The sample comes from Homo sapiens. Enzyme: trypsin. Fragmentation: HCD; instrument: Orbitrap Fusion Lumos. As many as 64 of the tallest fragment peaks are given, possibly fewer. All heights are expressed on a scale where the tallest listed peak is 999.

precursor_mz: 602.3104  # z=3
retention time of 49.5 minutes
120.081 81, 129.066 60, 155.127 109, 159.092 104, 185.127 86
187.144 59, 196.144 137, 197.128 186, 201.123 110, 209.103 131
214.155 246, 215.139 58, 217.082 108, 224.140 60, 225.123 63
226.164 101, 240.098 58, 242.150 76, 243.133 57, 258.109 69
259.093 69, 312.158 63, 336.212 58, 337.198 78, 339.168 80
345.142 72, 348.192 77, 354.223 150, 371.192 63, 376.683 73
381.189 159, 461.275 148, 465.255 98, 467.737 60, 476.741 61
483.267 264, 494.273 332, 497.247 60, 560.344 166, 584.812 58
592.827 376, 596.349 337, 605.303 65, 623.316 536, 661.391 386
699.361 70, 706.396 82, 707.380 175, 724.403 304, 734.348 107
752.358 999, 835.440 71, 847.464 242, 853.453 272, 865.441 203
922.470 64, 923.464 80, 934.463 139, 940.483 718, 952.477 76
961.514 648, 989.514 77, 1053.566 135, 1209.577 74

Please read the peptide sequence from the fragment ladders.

The precursor has m/z 602.3104 and charge 3+, which gives a neutral mass of 1803.909 Da.

In the y series, reading runs from the C-terminus and begins at water plus a proton (19.018):
y1 155.127: +136.109 = K(+8.01)
y2 226.164: +71.037 = A
y3 354.223: +128.059 = Q
y4 483.267: +129.044 = E
y5 596.349: +113.082 = L/I
y6 724.403: +128.054 = Q
y7 853.453: +129.050 = E
y8 940.483: +87.030 = S
y9 1053.566: +113.083 = L/I
Difference between MH+ and the last y ion: 751.35 = an unresolved gap

For the b series, read from the N-terminus and start from a proton (1.007):
b2 209.103: +208.096 = perhaps A + H (order unknown)
b4 381.189: +172.086 = perhaps A + T (order unknown)
b5 494.273: +113.084 = L/I
b6 623.316: +129.043 = E
b7 752.358: +129.042 = E
b8 865.441: +113.083 = L/I
b9 952.477: +87.036 = S
b11 1209.577: +257.100 = perhaps A + W, or C(+57.02) + P, or E + Q (order unknown)

From these steps alone: [gap 208.096][gap 172.086]LEELSEQLEQAK[+8.0142]. I and L are not distinguished.

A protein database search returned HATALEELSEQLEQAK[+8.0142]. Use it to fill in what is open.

HA weighs 208.096, for the gap of 208.096.
TA weighs 172.085, for the gap of 172.086.
The whole peptide comes to 1803.909 Da, against 1803.909 measured.

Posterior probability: 0.99
Interpreted peaks: y1+ = 155.127, y2+ = 226.164, y3+ = 354.223, y4+ = 483.267, y5+ = 596.349, y6+ = 724.403, y7+ = 853.453, y8+ = 940.483, y9+ = 1053.566, b2+ = 209.103, b4+ = 381.189, b5+ = 494.273, b6+ = 623.316, b6++ = 312.158, b7+ = 752.358, b7++ = 376.683, b8+ = 865.441, b9+ = 952.477, b9++ = 476.741, b11+ = 1209.577, y3-H2O+ = 336.212, y3-NH3+ = 337.198, y4-H2O+ = 465.255, y6-H2O+ = 706.396, y6-NH3+ = 707.380, y7-H2O+ = 835.440, y8-H2O+ = 922.470, y8-NH3+ = 923.464, b7-H2O+ = 734.348, b9-H2O+ = 934.463, b9-H2O++ = 467.737, int. AL = 185.127, int. LS = 201.123, int. QL-CO = 214.155, int. LE-CO = 215.139, int. SE = 217.082, int. LE-H2O = 225.123, int. EQ-H2O = 240.098, int. QL = 242.150, int. LE = 243.133, int. EQ = 258.109, int. EE = 259.093, int. SEQ = 345.142, int. EQL = 371.192